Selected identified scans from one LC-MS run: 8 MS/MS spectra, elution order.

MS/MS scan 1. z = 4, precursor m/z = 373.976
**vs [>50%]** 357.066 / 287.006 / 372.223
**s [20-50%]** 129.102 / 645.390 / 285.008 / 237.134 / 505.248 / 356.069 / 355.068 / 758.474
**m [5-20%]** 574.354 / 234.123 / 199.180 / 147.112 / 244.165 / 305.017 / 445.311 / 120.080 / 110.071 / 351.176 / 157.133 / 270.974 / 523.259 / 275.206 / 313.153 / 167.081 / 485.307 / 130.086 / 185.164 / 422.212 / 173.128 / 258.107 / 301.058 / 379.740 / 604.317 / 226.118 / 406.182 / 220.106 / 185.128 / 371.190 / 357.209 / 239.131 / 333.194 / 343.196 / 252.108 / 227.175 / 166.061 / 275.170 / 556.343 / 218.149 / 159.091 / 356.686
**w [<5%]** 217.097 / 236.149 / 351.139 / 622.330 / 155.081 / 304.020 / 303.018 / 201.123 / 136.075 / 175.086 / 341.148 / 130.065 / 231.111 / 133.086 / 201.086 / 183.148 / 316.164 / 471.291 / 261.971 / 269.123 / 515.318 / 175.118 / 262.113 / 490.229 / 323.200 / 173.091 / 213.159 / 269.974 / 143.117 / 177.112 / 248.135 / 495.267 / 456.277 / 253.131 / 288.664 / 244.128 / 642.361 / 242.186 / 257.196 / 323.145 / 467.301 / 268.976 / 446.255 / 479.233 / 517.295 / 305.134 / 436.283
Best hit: VHNATVILAEGLKK, almost certain, 99%
Calculated monoisotopic mass: 1491.8773 Da
Organism: Mytilus edulis
Fragment annotation: immonium H 110.071 | y(1)-H2O 129.102 | y(1)-NH3 130.086 | y(1) 147.112 | b(2) 237.134 | b(5)-H2O++ 253.131 | y(2)-H2O 257.196 | internal-AEG 258.107 | y(2) 275.206 | internal-HNA 323.145 | y(6)++ 323.200 | b(3) 351.176 | internal-LAEG 371.190 | y(7)++ 379.740 | b(4) 422.212 | y(8)++ 436.283 | y(4) 445.311 | a(5) 495.267 | b(5)-H2O 505.248 | b(5) 523.259 | y(5)-H2O 556.343 | y(5) 574.354 | b(6)-H2O 604.317 | b(6) 622.330 | y(6) 645.390 | y(7) 758.474

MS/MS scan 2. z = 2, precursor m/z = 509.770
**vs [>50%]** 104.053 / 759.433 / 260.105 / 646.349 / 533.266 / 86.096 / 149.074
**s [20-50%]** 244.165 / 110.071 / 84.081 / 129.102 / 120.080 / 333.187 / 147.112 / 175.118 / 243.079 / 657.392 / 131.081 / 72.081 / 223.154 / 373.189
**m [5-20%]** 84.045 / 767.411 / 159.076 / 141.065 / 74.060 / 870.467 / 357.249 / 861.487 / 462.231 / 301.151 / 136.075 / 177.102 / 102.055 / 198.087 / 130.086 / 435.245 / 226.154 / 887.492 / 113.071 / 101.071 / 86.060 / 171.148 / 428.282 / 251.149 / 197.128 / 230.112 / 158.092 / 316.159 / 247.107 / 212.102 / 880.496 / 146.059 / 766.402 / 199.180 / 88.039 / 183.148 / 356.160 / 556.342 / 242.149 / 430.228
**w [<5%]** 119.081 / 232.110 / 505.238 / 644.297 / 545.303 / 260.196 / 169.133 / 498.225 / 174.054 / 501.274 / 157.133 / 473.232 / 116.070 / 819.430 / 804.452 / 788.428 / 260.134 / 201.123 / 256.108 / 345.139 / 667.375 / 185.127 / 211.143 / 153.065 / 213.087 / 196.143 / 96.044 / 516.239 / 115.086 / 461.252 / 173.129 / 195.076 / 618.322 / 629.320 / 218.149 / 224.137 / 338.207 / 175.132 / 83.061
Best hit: MQLIAEGTR, almost certain, 99%
Calculated monoisotopic mass: 1017.5277 Da
Organism: Mytilus edulis
Fragment annotation: immonium T 74.060 | immonium E-H2O 84.045 | immonium L/I 86.096 | immonium Q 101.071 | immonium E 102.055 | immonium M 104.053 | internal-IA-CO 157.133 | y(1)-NH3 158.092 | y(1) 175.118 | internal-IA 185.127 | a(2) 232.110 | internal-QL 242.149 | b(2)-NH3 243.079 | b(2) 260.105 | y(3)-NH3 316.159 | y(3) 333.187 | b(3)-NH3 356.160 | b(3) 373.189 | y(8)-H2O++ 435.245 | y(4) 462.231 | y(5)-NH3 516.239 | y(5) 533.266 | y(6)-NH3 629.320 | y(6) 646.349 | y(7) 759.433 | y(8)-NH3 870.467 | y(8) 887.492
Likely co-fragmented peptide: GTGFTQALPK [z=2] - y(1) 147.112 | b(2) 159.076 | y(2) 244.165 | y(3) 357.249 | y(4) 428.282 | y(5) 556.342 | y(6) 657.392

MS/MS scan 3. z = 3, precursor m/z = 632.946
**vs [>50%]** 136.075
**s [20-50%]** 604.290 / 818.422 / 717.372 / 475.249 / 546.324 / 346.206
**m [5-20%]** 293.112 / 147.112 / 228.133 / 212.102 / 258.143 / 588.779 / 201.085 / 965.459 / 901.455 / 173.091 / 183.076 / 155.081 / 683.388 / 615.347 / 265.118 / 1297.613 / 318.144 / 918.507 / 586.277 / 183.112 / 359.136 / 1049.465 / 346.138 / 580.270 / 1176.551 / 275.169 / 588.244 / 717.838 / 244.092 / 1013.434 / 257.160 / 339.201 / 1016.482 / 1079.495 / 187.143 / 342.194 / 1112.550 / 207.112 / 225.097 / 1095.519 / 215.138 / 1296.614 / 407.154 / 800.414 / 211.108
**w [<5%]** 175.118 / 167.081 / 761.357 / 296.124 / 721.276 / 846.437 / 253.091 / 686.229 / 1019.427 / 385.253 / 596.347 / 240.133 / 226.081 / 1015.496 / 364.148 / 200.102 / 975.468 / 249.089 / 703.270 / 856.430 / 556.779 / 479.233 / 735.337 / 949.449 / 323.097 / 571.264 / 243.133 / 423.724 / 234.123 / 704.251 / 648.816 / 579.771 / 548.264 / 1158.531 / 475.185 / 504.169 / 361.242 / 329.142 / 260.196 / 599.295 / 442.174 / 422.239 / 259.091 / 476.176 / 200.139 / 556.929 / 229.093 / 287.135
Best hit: EAYENNPNM[Oxidation]TLEEAQK, almost certain, 99%
Calculated monoisotopic mass: 1895.8207 Da
Organism: Mytilus edulis
Fragment annotation: immonium Y 136.075 | y(1) 147.112 | a(2) 173.091 | b(2)-H2O 183.076 | internal-TL-CO 187.143 | internal-AQ 200.102 | b(2) 201.085 | internal-NP 212.102 | internal-TL 215.138 | internal-EN-H2O 226.081 | internal-NN 229.093 | internal-LE 243.133 | internal-EN 244.092 | internal-M[Oxidation]T 249.089 | y(2)-H2O 257.160 | y(2)-NH3 258.143 | internal-EE 259.091 | internal-YE-CO 265.118 | y(2) 275.169 | internal-YE 293.112 | internal-EAQ 329.142 | b(3)-H2O 346.138 | y(3) 346.206 | internal-PNM[Oxidation] 359.136 | b(3) 364.148 | internal-YEN 407.154 | b(4)-H2O 475.185 | y(4) 475.249 | y(10)-CH4SO++ 556.779 | y(10)-H2O++ 579.771 | y(10)-NH3++ 580.270 | y(5)-H2O 586.277 | y(10)++ 588.779 | y(5) 604.290 | b(6)-H2O 703.270 | b(6)-NH3 704.251 | y(6) 717.372 | b(6) 721.276 | y(7)-H2O 800.414 | y(7) 818.422 | y(8)-CH4SO 901.455 | y(8) 965.459 | y(9)-CH4SO 1015.496 | y(9) 1079.495 | y(10)-CH4SO 1112.550 | y(10)-H2O 1158.531 | y(10) 1176.551

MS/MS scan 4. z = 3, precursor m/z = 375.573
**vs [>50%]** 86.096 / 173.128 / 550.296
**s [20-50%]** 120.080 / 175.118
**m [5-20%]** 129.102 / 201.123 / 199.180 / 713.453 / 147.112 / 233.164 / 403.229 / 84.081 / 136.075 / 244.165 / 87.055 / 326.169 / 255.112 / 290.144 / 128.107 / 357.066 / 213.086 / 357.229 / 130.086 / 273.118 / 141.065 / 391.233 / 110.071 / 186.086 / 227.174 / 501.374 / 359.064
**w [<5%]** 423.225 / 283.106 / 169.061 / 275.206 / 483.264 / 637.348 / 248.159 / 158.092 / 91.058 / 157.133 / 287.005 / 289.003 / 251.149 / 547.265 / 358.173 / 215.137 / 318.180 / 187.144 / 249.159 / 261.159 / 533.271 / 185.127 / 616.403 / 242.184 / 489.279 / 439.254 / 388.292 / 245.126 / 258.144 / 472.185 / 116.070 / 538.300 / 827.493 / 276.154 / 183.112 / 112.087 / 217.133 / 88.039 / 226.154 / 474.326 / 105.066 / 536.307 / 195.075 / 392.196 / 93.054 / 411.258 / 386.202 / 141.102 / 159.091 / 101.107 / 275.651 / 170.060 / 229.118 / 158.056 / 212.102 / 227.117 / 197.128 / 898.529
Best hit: LLANPDLLKK, almost certain, 99%
Calculated monoisotopic mass: 1123.6965 Da
Organism: Mytilus edulis
Fragment annotation: immonium K-NH3 84.081 | immonium L/I 86.096 | immonium N 87.055 | immonium D 88.039 | immonium K 101.107 | y(1)-H2O 129.102 | y(1)-NH3 130.086 | y(1) 147.112 | a(2) 199.180 | b(2) 227.174 | y(2) 275.206 | internal-PDL 326.169 | y(6)++ 357.229 | y(3) 388.292 | internal-PDLL 439.254 | y(4) 501.374 | y(5) 616.403 | y(6) 713.453 | y(7) 827.493 | y(8) 898.529

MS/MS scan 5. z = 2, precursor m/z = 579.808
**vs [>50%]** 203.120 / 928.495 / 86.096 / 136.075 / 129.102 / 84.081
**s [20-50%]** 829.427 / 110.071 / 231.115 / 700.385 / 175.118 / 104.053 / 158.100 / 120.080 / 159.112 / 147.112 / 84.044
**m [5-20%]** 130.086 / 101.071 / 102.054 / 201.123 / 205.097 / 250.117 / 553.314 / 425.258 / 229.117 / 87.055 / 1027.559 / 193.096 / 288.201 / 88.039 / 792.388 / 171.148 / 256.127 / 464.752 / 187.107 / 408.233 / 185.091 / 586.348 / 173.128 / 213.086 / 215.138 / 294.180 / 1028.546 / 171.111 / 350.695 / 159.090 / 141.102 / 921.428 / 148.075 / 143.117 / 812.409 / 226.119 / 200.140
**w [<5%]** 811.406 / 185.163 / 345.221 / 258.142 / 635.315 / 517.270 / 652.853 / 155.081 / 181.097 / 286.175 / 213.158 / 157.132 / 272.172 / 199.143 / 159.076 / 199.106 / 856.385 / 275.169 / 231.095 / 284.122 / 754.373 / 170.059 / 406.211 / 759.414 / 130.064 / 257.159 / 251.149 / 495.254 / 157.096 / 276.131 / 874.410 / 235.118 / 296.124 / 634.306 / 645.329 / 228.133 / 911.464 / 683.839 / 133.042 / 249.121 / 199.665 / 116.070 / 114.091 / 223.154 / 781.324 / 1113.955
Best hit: MVVEFQHLR, almost certain, 99%
Calculated monoisotopic mass: 1157.6015 Da
Organism: Mytilus edulis
Fragment annotation: immonium E-H2O 84.044 | immonium L/I 86.096 | immonium Q 101.071 | immonium E 102.054 | immonium M 104.053 | immonium H 110.071 | immonium F 120.080 | internal-VV-CO 171.148 | y(1) 175.118 | internal-VV 199.143 | internal-VE-CO 201.123 | a(2) 203.120 | internal-HL-CO 223.154 | internal-VE 229.117 | b(2) 231.115 | internal-HL 251.149 | internal-FQ 276.131 | y(2) 288.201 | y(5)++ 350.695 | y(6)-H2O++ 406.211 | y(3)-NH3 408.233 | y(3) 425.258 | y(7)++ 464.752 | y(4) 553.314 | y(5) 700.385 | y(6)-H2O 811.406 | y(6)-NH3 812.409 | y(6) 829.427 | y(7)-NH3 911.464 | y(7) 928.495 | y(8) 1027.559

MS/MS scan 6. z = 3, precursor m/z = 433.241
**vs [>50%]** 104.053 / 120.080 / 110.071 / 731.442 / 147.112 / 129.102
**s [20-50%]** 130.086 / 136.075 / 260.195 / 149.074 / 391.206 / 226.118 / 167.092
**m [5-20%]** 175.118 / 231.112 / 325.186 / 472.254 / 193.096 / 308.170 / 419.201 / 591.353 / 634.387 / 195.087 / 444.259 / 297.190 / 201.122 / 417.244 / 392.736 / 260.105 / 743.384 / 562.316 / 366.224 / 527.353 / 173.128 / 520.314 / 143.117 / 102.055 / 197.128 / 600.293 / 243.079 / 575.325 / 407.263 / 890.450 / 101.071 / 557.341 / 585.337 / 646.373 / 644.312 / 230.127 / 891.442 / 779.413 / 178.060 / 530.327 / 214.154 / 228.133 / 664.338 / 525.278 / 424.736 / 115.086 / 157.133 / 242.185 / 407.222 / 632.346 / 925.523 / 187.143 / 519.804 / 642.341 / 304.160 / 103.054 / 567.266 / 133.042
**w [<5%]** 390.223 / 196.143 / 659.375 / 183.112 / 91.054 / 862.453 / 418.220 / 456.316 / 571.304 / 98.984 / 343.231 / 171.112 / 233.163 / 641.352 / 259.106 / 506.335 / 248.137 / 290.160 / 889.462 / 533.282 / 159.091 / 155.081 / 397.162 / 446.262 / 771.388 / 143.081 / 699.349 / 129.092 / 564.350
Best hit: MQLGHPGAVFLK, almost certain, 99%
Calculated monoisotopic mass: 1296.7013 Da
Fragment annotation: immonium Q 101.071 | immonium M 104.053 | immonium H 110.071 | immonium F 120.080 | y(1)-H2O 129.102 | y(1)-NH3 130.086 | internal-LG-CO 143.117 | y(1) 147.112 | internal-PG 155.081 | internal-GH-CO 167.092 | internal-LG 171.112 | internal-GH 195.087 | internal-PGA 226.118 | internal-GAV 228.133 | y(2)-H2O 242.185 | b(2)-NH3 243.079 | b(2) 260.105 | y(2) 260.195 | internal-LGH 308.170 | internal-PGAV 325.186 | y(7)++ 366.224 | y(3) 407.263 | internal-PGAVF 472.254 | y(4) 506.335 | y(10)++ 519.804 | b(5) 567.266 | y(11)-NH3++ 575.325 | internal-PGAVFL 585.337 | y(6) 634.387 | y(7) 731.442 | b(9) 891.442 | y(9) 925.523

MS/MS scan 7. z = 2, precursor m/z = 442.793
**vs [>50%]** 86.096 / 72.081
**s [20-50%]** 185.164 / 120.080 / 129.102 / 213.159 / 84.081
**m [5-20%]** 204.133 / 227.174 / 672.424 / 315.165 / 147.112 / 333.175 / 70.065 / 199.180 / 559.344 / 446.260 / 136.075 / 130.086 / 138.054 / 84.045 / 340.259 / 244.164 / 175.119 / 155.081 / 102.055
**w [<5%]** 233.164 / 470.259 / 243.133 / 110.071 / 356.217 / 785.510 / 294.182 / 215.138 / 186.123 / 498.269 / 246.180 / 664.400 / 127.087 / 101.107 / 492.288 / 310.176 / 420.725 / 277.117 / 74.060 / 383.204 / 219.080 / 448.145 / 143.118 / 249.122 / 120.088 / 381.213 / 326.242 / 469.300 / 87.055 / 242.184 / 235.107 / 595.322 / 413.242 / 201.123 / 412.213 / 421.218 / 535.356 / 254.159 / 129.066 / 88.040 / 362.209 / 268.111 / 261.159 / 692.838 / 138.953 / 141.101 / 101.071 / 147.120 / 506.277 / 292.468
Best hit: VLLLIEGK, almost certain, 99%
Calculated monoisotopic mass: 883.5743 Da
Organism: Mytilus edulis
Fragment annotation: immonium V 72.081 | immonium E-H2O 84.045 | immonium K-NH3 84.081 | immonium L/I 86.096 | immonium K 101.107 | immonium E 102.055 | y(1)-H2O 129.102 | y(1)-NH3 130.086 | y(1) 147.112 | a(2) 185.164 | y(2)-H2O 186.123 | internal-LL-CO 199.180 | y(2) 204.133 | b(2) 213.159 | internal-IE-CO 215.138 | internal-LL 227.174 | internal-IE 243.133 | y(3)-H2O 315.165 | b(3) 326.242 | y(3) 333.175 | internal-LLL 340.259 | internal-LIE 356.217 | y(4) 446.260 | internal-LLIE 469.300 | y(5) 559.344 | y(6) 672.424 | y(7) 785.510

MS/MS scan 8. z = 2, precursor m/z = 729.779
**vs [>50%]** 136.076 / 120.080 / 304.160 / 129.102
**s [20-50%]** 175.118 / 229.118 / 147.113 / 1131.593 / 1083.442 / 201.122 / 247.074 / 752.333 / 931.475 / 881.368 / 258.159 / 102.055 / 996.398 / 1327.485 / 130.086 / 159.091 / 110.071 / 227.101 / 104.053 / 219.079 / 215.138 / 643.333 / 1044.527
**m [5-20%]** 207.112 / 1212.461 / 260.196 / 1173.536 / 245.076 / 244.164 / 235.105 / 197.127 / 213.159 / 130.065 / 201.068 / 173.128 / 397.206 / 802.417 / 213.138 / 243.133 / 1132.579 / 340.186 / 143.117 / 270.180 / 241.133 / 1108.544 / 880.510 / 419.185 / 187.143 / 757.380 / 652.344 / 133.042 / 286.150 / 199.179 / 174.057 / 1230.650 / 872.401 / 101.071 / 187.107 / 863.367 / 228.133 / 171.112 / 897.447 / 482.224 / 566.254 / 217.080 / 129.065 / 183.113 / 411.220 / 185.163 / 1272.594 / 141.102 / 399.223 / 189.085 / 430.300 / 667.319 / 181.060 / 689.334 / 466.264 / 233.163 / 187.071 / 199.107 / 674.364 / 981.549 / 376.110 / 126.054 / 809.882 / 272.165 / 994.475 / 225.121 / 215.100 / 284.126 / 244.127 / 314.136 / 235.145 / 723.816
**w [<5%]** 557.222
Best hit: MDESDEWFDER, almost certain, 99%
Calculated monoisotopic mass: 1457.5405 Da
Fragment annotation: immonium E 102.055 | immonium M 104.053 | immonium F 120.080 | immonium W 159.091 | y(1) 175.118 | a(2) 219.079 | b(2) 247.074 | y(2)-H2O 286.150 | y(2) 304.160 | b(3) 376.110 | y(3) 419.185 | y(4) 566.254 | y(5) 752.333 | y(6)-H2O 863.367 | y(6) 881.368 | y(7) 996.398 | y(8) 1083.442 | y(9) 1212.461 | y(10) 1327.485

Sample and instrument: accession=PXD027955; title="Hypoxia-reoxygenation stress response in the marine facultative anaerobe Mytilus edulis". Sample from Mytilus edulis. Sample details: material: digestive gland mitochondria; extract: phosphoprotein enrichment; treatment: normoxic control. The protein sample was treated with trypsin for digestion. Instrument used: Q Exactive.